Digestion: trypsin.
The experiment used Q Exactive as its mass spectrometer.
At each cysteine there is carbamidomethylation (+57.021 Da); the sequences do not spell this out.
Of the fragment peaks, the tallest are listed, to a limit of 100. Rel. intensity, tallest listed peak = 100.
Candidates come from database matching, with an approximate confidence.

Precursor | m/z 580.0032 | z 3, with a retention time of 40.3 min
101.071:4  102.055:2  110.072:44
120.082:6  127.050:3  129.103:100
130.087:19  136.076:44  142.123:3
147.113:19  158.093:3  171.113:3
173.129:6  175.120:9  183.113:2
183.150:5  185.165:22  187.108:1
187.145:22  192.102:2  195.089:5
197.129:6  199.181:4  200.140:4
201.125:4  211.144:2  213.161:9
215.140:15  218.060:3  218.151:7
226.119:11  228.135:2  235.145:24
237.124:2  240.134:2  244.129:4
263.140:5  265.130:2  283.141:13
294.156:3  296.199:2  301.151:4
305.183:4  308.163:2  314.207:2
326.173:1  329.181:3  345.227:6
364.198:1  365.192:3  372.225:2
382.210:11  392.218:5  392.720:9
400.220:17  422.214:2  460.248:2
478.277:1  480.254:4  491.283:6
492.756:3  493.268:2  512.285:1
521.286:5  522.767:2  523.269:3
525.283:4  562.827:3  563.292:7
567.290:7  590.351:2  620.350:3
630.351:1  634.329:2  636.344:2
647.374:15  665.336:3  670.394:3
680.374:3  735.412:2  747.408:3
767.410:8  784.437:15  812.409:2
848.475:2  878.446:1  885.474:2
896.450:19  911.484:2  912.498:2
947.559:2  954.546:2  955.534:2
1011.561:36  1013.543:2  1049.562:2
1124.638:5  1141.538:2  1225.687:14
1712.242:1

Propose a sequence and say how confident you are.
GDKVITIGGIHGVVSSAK (firm, 99%)

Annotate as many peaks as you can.
129.103 y1-H2O, 110.072 immonium H, 1011.561 y11, 147.113 y1, 130.087 y1-NH3, 400.220 b4, 647.374 y7, 784.437 y8, 1225.687 y13, 283.141 b3-H2O, 382.210 b4-H2O, 392.720 y8++, 767.410 y8-NH3, 218.151 y2, 491.283 y5, 392.218 y4, 1124.638 y12, 201.125 y2-NH3, 200.140 y2-H2O, 305.183 y3, 301.151 b3, 294.156 HGV internal, 329.181 TIGG internal, 365.192 GGIH internal, 562.827 y12++, 372.225 a4, 296.199 VIT-H2O internal, 228.135 IGG internal, 192.102 b4-NH3++, 314.207 VIT internal, 590.351 y6, 630.351 y7-NH3
Another precursor seems to contribute: YVESLSAYAR [z=2] - 175.120 y1, 263.140 b2, 480.254 y4, 567.290 y5, 680.374 y6, 896.450 y8